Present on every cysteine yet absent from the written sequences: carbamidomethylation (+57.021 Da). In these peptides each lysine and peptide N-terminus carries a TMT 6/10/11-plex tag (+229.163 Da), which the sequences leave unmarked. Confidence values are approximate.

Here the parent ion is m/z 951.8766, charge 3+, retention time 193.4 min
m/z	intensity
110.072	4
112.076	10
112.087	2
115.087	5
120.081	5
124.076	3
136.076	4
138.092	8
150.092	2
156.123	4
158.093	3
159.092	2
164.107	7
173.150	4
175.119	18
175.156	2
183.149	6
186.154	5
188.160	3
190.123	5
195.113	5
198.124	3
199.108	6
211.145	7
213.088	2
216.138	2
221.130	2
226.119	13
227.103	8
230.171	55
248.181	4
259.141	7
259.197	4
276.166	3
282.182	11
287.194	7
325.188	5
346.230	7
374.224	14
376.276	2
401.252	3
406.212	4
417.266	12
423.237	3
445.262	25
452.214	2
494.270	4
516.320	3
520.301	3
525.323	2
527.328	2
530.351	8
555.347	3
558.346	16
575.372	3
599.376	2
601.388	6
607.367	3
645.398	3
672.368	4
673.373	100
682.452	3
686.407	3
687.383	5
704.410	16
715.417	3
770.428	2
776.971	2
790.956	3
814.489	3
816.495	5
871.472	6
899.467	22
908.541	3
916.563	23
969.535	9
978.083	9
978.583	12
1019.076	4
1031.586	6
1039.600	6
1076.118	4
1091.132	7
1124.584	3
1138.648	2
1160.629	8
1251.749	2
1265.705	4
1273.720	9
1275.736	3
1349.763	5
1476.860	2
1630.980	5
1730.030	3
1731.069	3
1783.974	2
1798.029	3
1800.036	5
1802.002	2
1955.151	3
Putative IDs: {"GSALDPEPQVKLEDVLPLAFTR": 0.99}
PTMs: only the fixed ones; Chemical formula: C124[13C]8H215N29[15N]2O38; Explained intensity: 75%; Bond coverage: 19 of 21; Protein: Heterochromatin protein 1-binding protein 3 (Hp1bp3, Q3TEA8); Protein positions: 248-269; Precursor neutral mass: 2852.608 Da
Fragment assignments: 673.373 [b5] | 230.171 [cleaved tag] | 445.262 [b3] | 916.563 [y8] | 899.467 [b7] | 175.119 [y1] | 704.410 [y6] | 558.346 [b4] | 374.224 [b2] | 226.119 [int(PQ)] | 978.583 [y15^2+ iso1] | 417.266 [a3] | 282.182 [int(PLA)] | 969.535 [b14^2+] | 978.083 [y15^2+] | 1273.720 [y11] | 227.103 [int(PE)] | 530.351 [a4] | 1160.629 [y10] | 259.141 [y2-NH3] | 1091.132 [y17^2+] | 346.230 [a2] | 287.194 [b1] | 211.145 [int(LP)] | 871.472 [a7] | 183.149 [int(LP-CO)] | 199.108 [int(PE-CO)] | 1031.586 [y9] | 687.383 [y6-NH3] | 1630.980 [y12] | 325.188 [int(PQV)] | 120.081 [imm. F] | 1019.076 [b15^2+] | 494.270 [y4] | 259.197 [a1] | 406.212 [y3-NH3] | 1955.151 [y15] | 276.166 [y2] | 790.956 [b11^2+] | 686.407 [y6-H2O] | 423.237 [y3] | 198.124 [int(PQ-CO)] | 158.093 [y1-NH3] | 1124.584 [b9] | 715.417 [int(KLED)] | 908.541 [int(PEPQVK)] | 1730.030 [y13] | 112.087 [imm. R-NH3] | 452.214 [int(PEPQ)] | 770.428 [b6] | 213.088 [int(DP)]

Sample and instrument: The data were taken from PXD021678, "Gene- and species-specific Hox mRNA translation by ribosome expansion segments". Source species: Mus musculus. Recorded for this sample: strain: C3H/10T1/2; material: cell lysate; extract: 4xS1m aptamer RNA pulldown, RNase A eluate. Proteins were subjected to digestion with trypsin. Spectra were recorded on LTQ Orbitrap Elite using HCD fragmentation.